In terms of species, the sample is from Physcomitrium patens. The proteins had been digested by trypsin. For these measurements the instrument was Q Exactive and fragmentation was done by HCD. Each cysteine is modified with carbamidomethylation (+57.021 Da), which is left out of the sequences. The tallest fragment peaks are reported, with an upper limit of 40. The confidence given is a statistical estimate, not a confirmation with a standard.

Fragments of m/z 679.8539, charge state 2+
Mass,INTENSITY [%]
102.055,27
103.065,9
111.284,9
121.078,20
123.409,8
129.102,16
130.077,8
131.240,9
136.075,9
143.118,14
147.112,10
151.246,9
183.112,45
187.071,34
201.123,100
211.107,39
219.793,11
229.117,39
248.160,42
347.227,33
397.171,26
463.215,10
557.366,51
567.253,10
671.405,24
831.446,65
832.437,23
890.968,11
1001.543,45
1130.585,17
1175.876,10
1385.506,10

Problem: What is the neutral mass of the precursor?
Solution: 1357.693 Da, from (m/z − 1.00728) × 2.

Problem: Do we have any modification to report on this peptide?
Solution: No modification to report.

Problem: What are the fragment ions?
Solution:
* 147.112 = y1
* 248.160 = y2
* 347.227 = y3
* 557.366 = y5
* 671.405 = y6
* 831.446 = y7
* 1001.543 = y9
* 1130.585 = y10
* 229.117 = b2
* 129.102 = y1-H2O
* 211.107 = b2-H2O
* 397.171 = b4-H2O
* 102.055 = a1
* 201.123 = a2
* 187.071 = internal-EG

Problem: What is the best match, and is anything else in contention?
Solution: {"EVEGICNPIVTK": 0.99}

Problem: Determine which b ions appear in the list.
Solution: b2.

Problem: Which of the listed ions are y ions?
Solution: y1, y2, y3, y5, y6, y7, y9 and y10.

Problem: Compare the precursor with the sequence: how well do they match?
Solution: The calculated m/z is 679.8529, so the error is +1.5 ppm.